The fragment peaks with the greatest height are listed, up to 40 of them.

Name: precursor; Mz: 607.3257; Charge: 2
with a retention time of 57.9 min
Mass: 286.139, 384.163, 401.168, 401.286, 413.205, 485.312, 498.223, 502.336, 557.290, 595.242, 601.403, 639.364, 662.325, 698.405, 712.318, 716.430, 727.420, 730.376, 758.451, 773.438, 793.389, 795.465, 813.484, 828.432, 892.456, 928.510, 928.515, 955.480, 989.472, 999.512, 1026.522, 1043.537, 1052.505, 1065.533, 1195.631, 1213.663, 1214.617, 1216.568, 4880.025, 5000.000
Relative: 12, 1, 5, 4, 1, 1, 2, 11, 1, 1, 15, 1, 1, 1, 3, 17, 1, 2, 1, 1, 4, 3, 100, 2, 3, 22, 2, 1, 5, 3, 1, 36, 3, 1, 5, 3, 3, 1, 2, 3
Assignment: GLDDPDVTLLR - very strong
Theoretical neutral mass: 1212.6350 Da; Error: +1.5 ppm; Intensity explained: 82%; Observed mass: 1212.637 Da
Annotated peaks: y3 = 401.286, y4 = 502.336, y5 = 601.403, y6 = 716.430, y7 = 813.484, y8 = 928.510, y9 = 1043.537, b3 = 286.139, b4 = 401.168, b5 = 498.223, b7 = 712.318, y4-NH3 = 485.312, y7-H2O = 795.465, y9-NH3 = 1026.522, b6-H2O = 595.242, PDVT internal = 413.205

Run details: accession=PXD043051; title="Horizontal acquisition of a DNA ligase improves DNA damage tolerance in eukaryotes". The sample originates from Adineta vaga. Sample details: material: whole animal soluble protein extract. Digested with trypsin. Note that the instrument was timsTOF Pro.